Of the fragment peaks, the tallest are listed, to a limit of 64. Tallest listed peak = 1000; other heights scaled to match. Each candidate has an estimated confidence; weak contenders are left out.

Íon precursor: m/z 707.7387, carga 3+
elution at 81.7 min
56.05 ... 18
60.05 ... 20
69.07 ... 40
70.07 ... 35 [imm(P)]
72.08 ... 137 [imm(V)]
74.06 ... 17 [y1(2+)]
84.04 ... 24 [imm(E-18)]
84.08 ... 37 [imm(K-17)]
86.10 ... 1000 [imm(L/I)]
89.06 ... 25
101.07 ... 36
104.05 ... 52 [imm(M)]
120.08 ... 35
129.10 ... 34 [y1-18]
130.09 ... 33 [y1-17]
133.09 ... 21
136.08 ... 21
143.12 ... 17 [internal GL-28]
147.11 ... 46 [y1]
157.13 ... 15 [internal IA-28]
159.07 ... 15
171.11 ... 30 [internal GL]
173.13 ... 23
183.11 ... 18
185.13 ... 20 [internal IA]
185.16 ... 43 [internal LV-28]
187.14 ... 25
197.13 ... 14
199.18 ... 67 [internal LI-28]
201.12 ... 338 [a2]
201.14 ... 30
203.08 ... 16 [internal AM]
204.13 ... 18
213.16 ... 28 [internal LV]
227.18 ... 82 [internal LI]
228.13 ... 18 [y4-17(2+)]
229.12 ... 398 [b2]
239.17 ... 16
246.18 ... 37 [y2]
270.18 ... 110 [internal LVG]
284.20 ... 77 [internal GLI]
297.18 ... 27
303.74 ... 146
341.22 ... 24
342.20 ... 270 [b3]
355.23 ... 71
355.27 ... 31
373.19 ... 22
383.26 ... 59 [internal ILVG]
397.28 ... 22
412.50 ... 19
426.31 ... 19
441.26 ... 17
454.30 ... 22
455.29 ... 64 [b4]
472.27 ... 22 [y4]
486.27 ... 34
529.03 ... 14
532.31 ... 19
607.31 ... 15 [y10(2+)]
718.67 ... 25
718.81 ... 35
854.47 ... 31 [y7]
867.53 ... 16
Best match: DLILVGLIAMIDPERPEVK
Confidence: probable
Chemical formula: C96H165N23O28S | Error: +1.3 ppm | Bond coverage: 8 of 18 | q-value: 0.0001 | Protein match: P-type Ca(2+) transporter (pacL, A0A3F3H4F5) | Protein's organism: Fructobacillus tropaeoli | Order not shown by the fragments: D1-L2, V5-A9, M10-D12, P13-R15, P16-E17

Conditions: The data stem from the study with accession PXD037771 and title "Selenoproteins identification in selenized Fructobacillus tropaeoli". The sample material stems from Fructobacillus tropaeoli. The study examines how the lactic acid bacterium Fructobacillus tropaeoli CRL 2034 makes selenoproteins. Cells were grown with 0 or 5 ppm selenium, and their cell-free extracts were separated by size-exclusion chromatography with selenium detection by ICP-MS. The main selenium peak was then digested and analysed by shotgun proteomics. Sample conditions: strain: CRL 2034; material: cell-free extract; medium: MRSf; time: 24 h growth; extract: size-exclusion chromatography selenium peak fraction, trypsin digest. The peptides come from proteins digested with trypsin. Instrument = Q Exactive HF; fragmentation = HCD.